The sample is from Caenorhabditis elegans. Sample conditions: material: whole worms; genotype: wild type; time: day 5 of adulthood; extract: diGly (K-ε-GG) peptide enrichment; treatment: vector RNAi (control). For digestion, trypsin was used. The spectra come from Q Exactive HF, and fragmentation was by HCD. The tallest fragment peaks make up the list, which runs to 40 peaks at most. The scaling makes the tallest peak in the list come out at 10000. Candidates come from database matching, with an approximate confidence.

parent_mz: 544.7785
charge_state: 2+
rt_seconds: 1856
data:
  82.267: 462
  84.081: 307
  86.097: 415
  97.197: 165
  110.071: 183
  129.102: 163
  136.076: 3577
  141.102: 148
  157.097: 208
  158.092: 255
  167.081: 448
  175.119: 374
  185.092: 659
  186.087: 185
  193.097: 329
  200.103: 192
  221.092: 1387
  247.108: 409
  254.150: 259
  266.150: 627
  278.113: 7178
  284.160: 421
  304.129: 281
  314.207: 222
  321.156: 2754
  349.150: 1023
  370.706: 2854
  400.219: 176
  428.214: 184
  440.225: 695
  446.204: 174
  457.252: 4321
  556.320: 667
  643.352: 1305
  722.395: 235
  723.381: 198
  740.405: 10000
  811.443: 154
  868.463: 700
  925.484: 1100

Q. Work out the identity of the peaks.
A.
175.119,y1 +R
457.252,y4 +PAN
556.320,y5 +V
643.352,y6 +S
740.405,y7 +P
370.706,y7++
811.443,y8 +A
868.463,y9 +G
925.484,y10 +G
221.092,b2 +YG
278.113,b3 +G
349.150,b4 +A
446.204,b5 +P
158.092,y1-NH3
440.225,y4-NH3
722.395,y7-H2O
723.381,y7-NH3
193.097,a2
321.156,a4
157.097,int PS-CO
167.081,int PS-H2O
185.092,int PS
186.087,int AN
266.150,int PSV-H2O
284.160,int PSV
136.076,immonium Y

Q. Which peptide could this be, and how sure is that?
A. {"YGGAPSVPANR": "99%"}

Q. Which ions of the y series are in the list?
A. y1, y4, y5, y6, y7, y8, y9 and y10.

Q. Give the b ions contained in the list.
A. b2, b3, b4 and b5.